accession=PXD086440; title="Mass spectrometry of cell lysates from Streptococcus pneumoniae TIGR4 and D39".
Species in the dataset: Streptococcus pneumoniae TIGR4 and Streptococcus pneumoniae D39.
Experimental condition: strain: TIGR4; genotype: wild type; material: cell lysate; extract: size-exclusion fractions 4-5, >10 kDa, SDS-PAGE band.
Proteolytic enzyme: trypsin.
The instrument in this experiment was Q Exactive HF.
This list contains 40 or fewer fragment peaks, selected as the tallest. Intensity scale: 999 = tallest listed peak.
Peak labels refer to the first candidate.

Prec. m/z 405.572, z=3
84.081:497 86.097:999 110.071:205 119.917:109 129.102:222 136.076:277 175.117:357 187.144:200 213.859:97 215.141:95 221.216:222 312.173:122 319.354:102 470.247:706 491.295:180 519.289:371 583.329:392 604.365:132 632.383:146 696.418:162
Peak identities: y1+ +R 175.117, y2+ +H 312.173, y4+ +SA 470.247, y5+ +L 583.329, y6+ +L 696.418, b5+ 519.289, b6+ +L 632.383, a5+ 491.295, immonium K-NH3 84.081, immonium L/I 86.097, immonium H 110.071, immonium Y 136.076
Best match: KGGYILLSAHR (0.99)
Mods: none | Explained intensity: 79% | Bond coverage: 5 of 10 | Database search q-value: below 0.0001 | Protein match: UDP-N-acetylglucosamine 2-epimerase (cps4L, A0A0H2UNJ4)